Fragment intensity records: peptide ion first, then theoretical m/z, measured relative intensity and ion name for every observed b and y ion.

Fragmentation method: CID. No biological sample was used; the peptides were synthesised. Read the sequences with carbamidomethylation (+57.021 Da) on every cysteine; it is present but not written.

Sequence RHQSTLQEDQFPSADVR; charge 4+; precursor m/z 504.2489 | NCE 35
1223.576  1 b10
1095.518  1 b9
980.491  1 b8
920.435  1 b16++
919.463  1 y8
870.900  1 b15++
851.448  1 b7
813.387  1 b14++
796.881  1 y14++
791.405  3 y7
777.868  1 b13++
734.352  1 b12++
723.390  1 b6
685.826  73 b11++
644.336  45 y6
619.962  2 y16+++
612.292  100 b10++
610.306  5 b5
582.270  3 y10++
580.936  6 b15+++
548.263  10 b9++
547.283  6 y5
542.594  1 b14+++
517.749  2 y9++
509.258  1 b4
490.749  18 b8++
489.904  9 b12+++
460.251  6 y4
460.235  6 y8++
457.553  36 b11+++
426.228  8 b7++
422.226  3 b3
408.530  11 b10+++
396.206  5 y7++
389.214  4 y3
365.844  3 b9+++
362.198  3 b6++
327.502  1 b8+++
322.672  39 y6++
305.656  1 b5++
294.167  1 b2
284.488  1 b7+++
274.187  8 y2
274.145  8 y5++
255.133  1 b4++
211.617  1 b3++
204.107  1 b5+++
195.111  1 y3++
175.119  2 y1
170.424  1 b4+++

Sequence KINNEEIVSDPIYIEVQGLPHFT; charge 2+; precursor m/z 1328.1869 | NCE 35
1985.023  6 b17
1928.016  5 y17
1856.964  7 b16
1814.932  16 y16
1757.896  6 b15
1715.864  27 y15
1628.853  24 b14
1628.832  24 y14
1515.769  31 b13
1513.805  87 y13
1416.752  1 y12
1352.706  11 b12
1303.668  19 y11
1268.658  25 b22++
1264.139  1 y22++
1239.622  2 b11
1207.597  1 y21++
1195.124  12 b21++
1150.576  1 y20++
1142.569  100 b10
1140.605  14 y10
1126.594  6 b20++
1093.554  1 y19++
1078.068  2 b19++
1027.542  26 b9
1027.521  26 y9
1021.526  4 b18++
964.512  1 y17++
940.510  24 b8
928.986  1 b16++
898.478  9 y8
879.451  1 b15++
858.436  1 y15++
841.441  13 b7
799.410  3 y7
758.388  1 b13++
757.406  1 y13++
728.357  5 b6
671.351  7 y6
652.338  1 y11++
620.314  1 b11++
614.330  2 y5
599.315  3 b5
501.246  21 y4
470.272  2 b4
404.193  1 y3

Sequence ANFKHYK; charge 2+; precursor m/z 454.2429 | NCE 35
761.373  18 b6
722.398  51 y5
598.310  5 b5
575.330  9 y4
461.251  6 b4
447.235  100 y3
418.724  23 y6++
361.703  12 y5++
333.156  21 b3
310.176  16 y2
288.169  3 y4++
231.129  5 b4++
186.087  23 b2
147.113  13 y1

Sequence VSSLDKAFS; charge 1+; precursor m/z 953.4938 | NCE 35
854.425  1 y8
848.451  100 b8
767.393  6 y7
701.383  77 b7
680.361  3 y6
630.346  19 b6
567.277  4 y5
502.251  13 b5
452.250  9 y4
387.224  2 b4
324.155  1 y3
274.140  1 b3

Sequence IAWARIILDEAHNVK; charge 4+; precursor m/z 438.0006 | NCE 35
1052.625  1 b9
937.598  1 b8
925.474  2 y8
824.514  4 b7
818.452  1 y14++
812.390  7 y7
782.933  1 y13++
711.430  11 b6
697.363  4 y6
689.894  9 y12++
654.375  1 y11++
626.856  1 b11++
598.346  3 b5
591.338  9 b10++
576.325  8 y10++
568.320  7 y5
534.963  6 b14+++
526.816  8 b9++
522.291  9 y13+++
519.783  11 y9++
501.940  1 b13+++
497.283  11 y4
469.303  3 b8++
463.926  14 b12+++
463.241  26 y8++
460.265  100 y12+++
442.245  1 b4
412.761  11 b7++
406.698  7 y7++
384.552  1 y10+++
371.208  6 b3
360.224  7 y3
356.219  8 b6++
349.185  20 y6++
309.163  1 y8+++
299.677  4 b5++
284.664  33 y5++
271.468  1 y7+++
249.145  5 y4++
246.181  1 y2
233.126  1 y6+++
185.128  88 b2
166.433  1 y4+++
147.113  2 y1

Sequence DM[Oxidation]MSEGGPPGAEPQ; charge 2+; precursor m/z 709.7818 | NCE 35
1303.529  1 y13
1272.487  1 b13
1175.434  100 b12
1156.494  1 y12
1046.392  23 b11
1025.453  10 y11
975.355  4 b10
938.421  11 y10
918.333  3 b9
821.280  4 b8
809.379  68 y9
752.357  19 y8
724.228  24 b7
695.336  54 y7
667.206  16 b6
610.185  36 b5
598.283  8 y6
501.230  3 y5
481.142  5 b4
444.209  3 y4
394.110  6 b3
373.172  7 y3
263.070  1 b2
244.129  38 y2

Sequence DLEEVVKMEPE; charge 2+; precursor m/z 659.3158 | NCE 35
1202.597  1 y10
1170.571  1 b10
1089.513  3 y9
1073.518  100 b9
960.471  7 y8
944.476  8 b8
831.428  8 y7
813.435  4 b7
732.360  25 y6
685.340  22 b6
633.291  26 y5
601.802  3 y10++
586.272  25 b5
585.789  10 b10++
545.260  5 y9++
537.263  2 b9++
505.196  4 y4
487.203  7 b4
480.739  1 y8++
472.742  1 b8++
416.218  1 y7++
407.221  1 b7++
374.156  2 y3
358.161  5 b3
317.149  1 y5++
245.113  45 y2
229.118  2 b2

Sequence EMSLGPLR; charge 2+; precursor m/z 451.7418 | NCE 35
773.434  1 y7
728.365  2 b7
642.393  8 y6
615.281  1 b6
555.361  4 y5
518.228  1 b5
461.206  1 b4
442.277  100 y4
387.221  10 y7++
385.256  10 y3
348.122  2 b3
321.700  8 y6++
288.203  3 y2
278.184  1 y5++
261.090  3 b2
175.119  6 y1